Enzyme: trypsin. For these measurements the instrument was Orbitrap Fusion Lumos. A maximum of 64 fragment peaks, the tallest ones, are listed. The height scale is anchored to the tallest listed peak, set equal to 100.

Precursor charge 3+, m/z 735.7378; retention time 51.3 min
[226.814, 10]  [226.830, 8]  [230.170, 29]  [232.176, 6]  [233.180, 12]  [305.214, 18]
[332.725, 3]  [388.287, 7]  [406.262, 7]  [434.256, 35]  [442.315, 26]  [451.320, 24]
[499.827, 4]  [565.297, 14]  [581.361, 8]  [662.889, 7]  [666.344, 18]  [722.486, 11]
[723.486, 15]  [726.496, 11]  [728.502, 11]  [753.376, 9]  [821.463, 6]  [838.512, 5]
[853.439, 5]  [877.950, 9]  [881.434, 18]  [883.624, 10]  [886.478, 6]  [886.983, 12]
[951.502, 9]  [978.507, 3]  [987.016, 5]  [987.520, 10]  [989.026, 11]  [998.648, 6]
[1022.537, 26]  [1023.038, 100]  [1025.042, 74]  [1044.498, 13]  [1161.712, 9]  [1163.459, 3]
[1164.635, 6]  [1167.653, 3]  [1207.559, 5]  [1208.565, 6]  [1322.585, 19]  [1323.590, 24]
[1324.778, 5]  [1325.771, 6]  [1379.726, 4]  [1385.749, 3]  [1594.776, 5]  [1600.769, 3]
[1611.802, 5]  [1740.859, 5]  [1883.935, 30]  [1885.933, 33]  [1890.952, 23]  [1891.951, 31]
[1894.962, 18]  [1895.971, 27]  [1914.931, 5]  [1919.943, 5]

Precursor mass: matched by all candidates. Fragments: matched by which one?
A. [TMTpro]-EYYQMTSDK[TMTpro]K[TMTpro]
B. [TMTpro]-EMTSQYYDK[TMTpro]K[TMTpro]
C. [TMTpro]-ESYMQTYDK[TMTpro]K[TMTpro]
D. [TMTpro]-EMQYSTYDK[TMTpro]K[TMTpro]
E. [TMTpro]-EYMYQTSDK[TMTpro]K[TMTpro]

Option: B; peptide: [TMTpro]-EMTSQYYDK[TMTpro]K[TMTpro].

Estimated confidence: 99%
Ions assigned: tag ion (305.214); a1 (406.262); b1 (434.256); y2++ (442.315); y1 (451.320); y3++ (499.827); b2 (565.297); y4++ (581.361); y5++ (662.889); b3 (666.344); b4 (753.376); a5 (853.439); b9++ (877.950); b5 (881.434); y2 (883.624); y9++ (886.478); y9++ 13C (886.983); y3 (998.648); b6 (1044.498); y4 (1161.712); b7 (1207.559); b7 13C (1208.565); b8 (1322.585); b8 13C (1323.590); y5 (1324.778); y5 13C (1325.771)